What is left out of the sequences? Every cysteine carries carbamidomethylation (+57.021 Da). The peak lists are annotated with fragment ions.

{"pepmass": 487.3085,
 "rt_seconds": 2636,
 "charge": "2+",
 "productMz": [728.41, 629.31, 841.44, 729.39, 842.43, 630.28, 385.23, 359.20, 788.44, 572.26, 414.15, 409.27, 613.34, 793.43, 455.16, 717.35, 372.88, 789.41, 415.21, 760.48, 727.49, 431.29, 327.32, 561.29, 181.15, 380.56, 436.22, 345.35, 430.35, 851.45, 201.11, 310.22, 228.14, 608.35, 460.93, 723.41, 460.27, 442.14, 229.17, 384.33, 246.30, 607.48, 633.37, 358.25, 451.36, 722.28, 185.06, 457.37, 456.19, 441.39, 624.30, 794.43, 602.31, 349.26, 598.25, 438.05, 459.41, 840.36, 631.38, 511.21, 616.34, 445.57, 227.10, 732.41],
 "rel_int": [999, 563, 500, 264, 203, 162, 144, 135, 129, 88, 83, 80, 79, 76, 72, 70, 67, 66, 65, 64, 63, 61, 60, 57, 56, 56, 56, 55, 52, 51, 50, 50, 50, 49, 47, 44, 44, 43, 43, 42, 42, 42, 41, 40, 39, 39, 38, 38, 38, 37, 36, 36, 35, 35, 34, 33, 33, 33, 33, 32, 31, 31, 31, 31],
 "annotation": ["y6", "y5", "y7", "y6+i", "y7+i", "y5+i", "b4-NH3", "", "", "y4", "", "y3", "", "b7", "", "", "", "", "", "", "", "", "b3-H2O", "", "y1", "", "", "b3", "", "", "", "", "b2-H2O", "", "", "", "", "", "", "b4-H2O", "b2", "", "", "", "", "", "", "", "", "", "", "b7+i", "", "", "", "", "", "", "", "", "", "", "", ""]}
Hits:
* K(+4.03)LVGYLDR(+6.02) | 99%
Molecular formula: C38[13C]6H70[2H]4N12O12
Share of listed intensity explained: 59%
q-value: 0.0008
Protein's organism: Homo sapiens
Neutral mass: 972.602 Da
Stretches of unproven order: L6-D7

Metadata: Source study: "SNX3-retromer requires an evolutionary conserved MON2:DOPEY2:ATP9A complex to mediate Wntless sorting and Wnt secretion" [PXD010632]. The material is from Homo sapiens. Recorded for this sample: strain: RPE-1; material: cell lysate; extract: GFP nanotrap immunoprecipitation; silac channels: GFP (light), GFP-SNX3 (medium), GFP-SNX12 (heavy). The digestion used trypsin. MS2 spectra: CID, acquired on LTQ Orbitrap Velos. Fragment masses are of low resolution, good to about 0.5 m/z.